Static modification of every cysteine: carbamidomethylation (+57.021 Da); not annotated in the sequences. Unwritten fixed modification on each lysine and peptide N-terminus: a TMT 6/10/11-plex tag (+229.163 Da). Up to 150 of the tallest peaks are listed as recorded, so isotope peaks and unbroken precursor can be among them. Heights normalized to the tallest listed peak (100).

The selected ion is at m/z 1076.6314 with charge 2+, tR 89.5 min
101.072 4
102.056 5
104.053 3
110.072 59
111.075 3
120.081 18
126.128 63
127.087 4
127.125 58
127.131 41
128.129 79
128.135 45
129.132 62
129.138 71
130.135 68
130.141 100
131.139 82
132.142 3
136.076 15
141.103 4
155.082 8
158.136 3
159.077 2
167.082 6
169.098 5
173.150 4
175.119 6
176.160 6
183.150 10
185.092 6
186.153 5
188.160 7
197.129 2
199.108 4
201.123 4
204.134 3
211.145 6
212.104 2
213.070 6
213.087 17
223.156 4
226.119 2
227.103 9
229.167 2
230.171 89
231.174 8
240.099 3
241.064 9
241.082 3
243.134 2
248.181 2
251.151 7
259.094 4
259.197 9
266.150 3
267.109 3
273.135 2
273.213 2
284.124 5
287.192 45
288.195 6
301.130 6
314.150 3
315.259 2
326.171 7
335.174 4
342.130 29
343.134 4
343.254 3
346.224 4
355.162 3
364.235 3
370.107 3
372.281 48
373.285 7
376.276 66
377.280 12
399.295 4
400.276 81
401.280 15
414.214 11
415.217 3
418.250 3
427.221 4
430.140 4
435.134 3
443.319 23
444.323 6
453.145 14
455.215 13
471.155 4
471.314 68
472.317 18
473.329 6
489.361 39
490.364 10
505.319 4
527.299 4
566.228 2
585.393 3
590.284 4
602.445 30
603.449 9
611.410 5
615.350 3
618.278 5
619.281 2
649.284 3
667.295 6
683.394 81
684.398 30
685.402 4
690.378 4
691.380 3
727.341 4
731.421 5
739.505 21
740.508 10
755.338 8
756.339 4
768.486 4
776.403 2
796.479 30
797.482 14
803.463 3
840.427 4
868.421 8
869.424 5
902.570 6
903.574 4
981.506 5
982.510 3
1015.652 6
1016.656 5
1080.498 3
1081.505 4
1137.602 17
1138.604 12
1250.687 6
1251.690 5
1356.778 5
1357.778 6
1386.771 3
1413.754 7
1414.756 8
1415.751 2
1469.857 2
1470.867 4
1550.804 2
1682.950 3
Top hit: GLAPDLPEDLYHLIK, 99%
PTMs: only the fixed ones; Molecular formula: C95[13C]8H164N20[15N]2O27; Calculated monoisotopic mass: 2151.2345 Da; Bonds covered: 11 of 14; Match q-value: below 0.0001; From protein: Small ribosomal subunit protein uS15 (Rps13, P62301); Residues: 79-93; Neutral mass: 2151.248 Da; Order not shown by the fragments: P4-D5, P7-D9
Peak assignments: y1 +K 376.276; y2 +I 489.361; y3 +L 602.445; y4 +H 739.505; y5 +Y 902.570; y6 +L 1015.652; y9 +PED 1356.778; y10 +L 1469.857; b1 +G 287.192; b2 +L 400.276; b3 +A 471.314; b5 +PD 683.394; b6 +L 796.479; b9 +PED 1137.602; b10 +L 1250.687; b11 +Y 1413.754; b12 +H 1550.804; a1 259.197; a2 372.281; a3 443.319; a6 768.486; internal AP-CO 141.103; internal AP 169.098; internal LP-CO 183.150; internal PD-CO 185.092; internal PE-CO 199.108; internal LP 211.145; internal PD 213.087; internal HL-CO 223.156; internal PE 227.103; internal HL 251.151; internal YH-CO 273.135; internal APD 284.124; internal YH 301.130; internal PDL 326.171; internal PED 342.130; internal HLI 364.235; internal LYH 414.214; internal DLPE 455.215; internal LYHL 527.299; internal PEDLY 618.278; internal PDLPED 667.295; internal PEDLYH 755.338; Imm-E 102.056; Imm-H 110.072; Imm-Y 136.076; cleaved tag 230.171; tag reporter 126.128; tag reporter 127.125; tag reporter 127.131; tag reporter 128.129; tag reporter 128.135; tag reporter 129.132; tag reporter 129.138; tag reporter 130.135; tag reporter 130.141; tag reporter 131.139; Imm-H 13C 111.075; tag reporter 13C 132.142; cleaved tag 13C 231.174; b1 13C 288.195; internal PED 13C 343.134; a2 13C 373.285; y1 13C 377.280; b2 13C 401.280; internal LYH 13C 415.217; a3 13C 444.323; b3 13C 472.317; y2 13C 490.364; y3 13C 603.449; internal PEDLY 13C 619.281; b5 13C 684.398; b5 13C2 685.402; y4 13C 740.508; internal PEDLYH 13C 756.339; b6 13C 797.482; y5 13C 903.574; y6 13C 1016.656; b9 13C 1138.604; b10 13C 1251.690; y9 13C 1357.778; b11 13C 1414.756; b11 13C2 1415.751; y10 13C 1470.867

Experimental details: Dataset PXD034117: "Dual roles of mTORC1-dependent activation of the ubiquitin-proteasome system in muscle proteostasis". In terms of species, the sample is from Mus musculus. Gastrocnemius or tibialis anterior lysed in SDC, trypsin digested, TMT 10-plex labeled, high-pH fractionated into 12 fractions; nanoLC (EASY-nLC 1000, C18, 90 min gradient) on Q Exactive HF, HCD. The sample: material: skeletal muscle. The proteins underwent trypsin digestion. MS instrument: Q Exactive HF.